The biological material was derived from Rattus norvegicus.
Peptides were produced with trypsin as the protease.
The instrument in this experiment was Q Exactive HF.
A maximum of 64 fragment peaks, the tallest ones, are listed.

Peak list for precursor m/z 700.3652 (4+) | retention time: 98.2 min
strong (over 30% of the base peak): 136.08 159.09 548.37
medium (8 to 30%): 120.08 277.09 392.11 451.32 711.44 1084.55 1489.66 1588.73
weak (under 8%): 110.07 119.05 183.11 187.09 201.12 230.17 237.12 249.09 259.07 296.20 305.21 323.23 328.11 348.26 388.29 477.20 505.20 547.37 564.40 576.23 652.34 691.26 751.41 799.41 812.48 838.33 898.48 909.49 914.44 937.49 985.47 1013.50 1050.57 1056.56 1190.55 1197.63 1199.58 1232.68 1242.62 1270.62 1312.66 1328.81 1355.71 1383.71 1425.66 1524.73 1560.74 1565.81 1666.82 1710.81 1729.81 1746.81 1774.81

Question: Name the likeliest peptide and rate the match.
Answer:
  M(+15.99)EDIADFPVRPSDVWIVTYPK(+304.21) (prob. 99%)

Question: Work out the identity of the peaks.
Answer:
* 120.08 = Imm-F
* 136.08 = Imm-Y
* 159.09 = Imm-W
* 183.11 = int(VT-H2O)
* 201.12 = int(VT)
* 249.09 = a2
* 259.07 = b2-H2O
* 277.09 = b2
* 305.21 = whole tag
* 328.11 = b3-CH4SO
* 392.11 = b3
* 451.32 = y1
* 477.20 = a4
* 505.20 = b4
* 548.37 = y2
* 576.23 = b5
* 652.34 = int(PVRPSD)
* 691.26 = b6
* 711.44 = y3
* 812.48 = y4
* 838.33 = b7
* 985.47 = b17-NH3^2
* 1190.55 = b10
* 1425.66 = b13-CH4SO
* 1489.66 = b13
* 1524.73 = b14-CH4SO
* 1560.74 = a14
* 1588.73 = b14
* 1710.81 = b15-CH4SO
* 1746.81 = a15
* 1774.81 = b15

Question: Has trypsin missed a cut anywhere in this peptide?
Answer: No.

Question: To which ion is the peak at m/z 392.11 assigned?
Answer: What appears at m/z 392.11 is b3, namely the first 3 residues (MED), charge 1+.

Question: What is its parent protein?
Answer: Sulfotransferase 4A1 (Sult4a1, P63047), residues 35 to 55.

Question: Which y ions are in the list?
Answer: y1, y2, y3 and y4.